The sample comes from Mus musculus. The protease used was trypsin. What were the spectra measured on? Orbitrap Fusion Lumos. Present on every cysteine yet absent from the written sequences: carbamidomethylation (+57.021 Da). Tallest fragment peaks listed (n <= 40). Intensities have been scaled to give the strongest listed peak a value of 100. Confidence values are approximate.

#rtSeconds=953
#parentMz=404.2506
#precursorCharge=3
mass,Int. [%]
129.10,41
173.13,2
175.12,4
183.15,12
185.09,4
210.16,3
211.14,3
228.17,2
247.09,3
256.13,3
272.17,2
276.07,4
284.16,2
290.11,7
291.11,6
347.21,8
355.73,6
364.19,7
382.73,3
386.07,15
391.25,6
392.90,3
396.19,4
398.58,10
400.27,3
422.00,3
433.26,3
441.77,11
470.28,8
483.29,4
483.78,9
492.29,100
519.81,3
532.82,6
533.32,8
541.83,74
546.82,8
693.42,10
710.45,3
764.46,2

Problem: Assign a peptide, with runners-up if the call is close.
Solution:
* KVTTAPGRKPR | confident, 99%

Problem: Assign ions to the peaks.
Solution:
175.12: y1
272.17: y2
400.27: y3
710.45: y6
355.73: y6++
391.25: y7++
441.77: y8++
492.29: y9++
541.83: y10++
228.17: b2
693.42: y6-NH3
347.21: y6-NH3++
764.46: y7-NH3
382.73: y7-NH3++
433.26: y8-NH3++
483.78: y9-NH3++
532.82: y10-H2O++
533.32: y10-NH3++
210.16: b2-H2O
211.14: b2-NH3
398.58: precursor-NH3+++

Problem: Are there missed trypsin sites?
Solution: Missed cleavages: 2; C-terminal to K1 and R8.